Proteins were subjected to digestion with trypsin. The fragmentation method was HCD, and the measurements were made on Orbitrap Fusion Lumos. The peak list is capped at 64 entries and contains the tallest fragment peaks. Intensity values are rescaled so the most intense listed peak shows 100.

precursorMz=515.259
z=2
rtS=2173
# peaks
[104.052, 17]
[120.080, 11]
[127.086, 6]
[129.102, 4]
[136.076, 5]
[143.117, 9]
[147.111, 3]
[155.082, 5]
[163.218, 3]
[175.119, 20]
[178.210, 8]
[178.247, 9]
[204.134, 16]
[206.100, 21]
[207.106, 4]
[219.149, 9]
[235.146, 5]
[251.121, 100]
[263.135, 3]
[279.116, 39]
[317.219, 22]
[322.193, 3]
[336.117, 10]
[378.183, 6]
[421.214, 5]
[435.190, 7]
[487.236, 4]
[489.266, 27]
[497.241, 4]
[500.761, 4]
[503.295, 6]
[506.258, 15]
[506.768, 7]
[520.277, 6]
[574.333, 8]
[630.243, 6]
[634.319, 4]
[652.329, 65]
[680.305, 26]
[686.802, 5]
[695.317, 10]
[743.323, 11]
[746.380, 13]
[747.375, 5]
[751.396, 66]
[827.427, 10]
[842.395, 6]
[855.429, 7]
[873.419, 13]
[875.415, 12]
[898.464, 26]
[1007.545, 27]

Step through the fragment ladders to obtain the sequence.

The precursor's neutral mass is 1028.503 Da, given m/z 515.259 and charge 2+.

y ladder from the C-terminus, baseline water + proton = 19.018:
y1 147.111: +128.093 = K
y2 204.134: +57.023 = G
y3 317.219: +113.085 = L/I
y5 489.266: +172.047 = a gap, perhaps D + G
y6 652.329: +163.063 = Y
y7 751.396: +99.067 = V
y8 898.464: +147.068 = F
MH+ minus the last y ion: 131.05 = M

b series from the N-terminal end, starting value H+ (1.007):
b2 279.116: +278.109 = a gap, perhaps D + Y, or F + M
b3 378.183: +99.067 = V

These steps get as far as MFVY<172.047>LGK, leaving the gaps open. Leu and Ile weigh the same, so both are written L.

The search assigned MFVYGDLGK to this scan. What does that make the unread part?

172.047: GD, 172.048 by calculation
Total: 1028.500 Da calculated, 1028.503 Da from the precursor.

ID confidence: 0.99
Ion assignments: imm(M) = 104.052; imm(F) = 120.080; y1-18 = 129.102; imm(Y) = 136.076; y1 = 147.111; y2 = 204.134; a2 = 251.121; b2 = 279.116; y3 = 317.219; int(YGD) = 336.117; b3 = 378.183; int(VYGD) = 435.190; y5 = 489.266; parent-18^2 = 506.258; y6-18 = 634.319; y6 = 652.329; y7 = 751.396; y8 = 898.464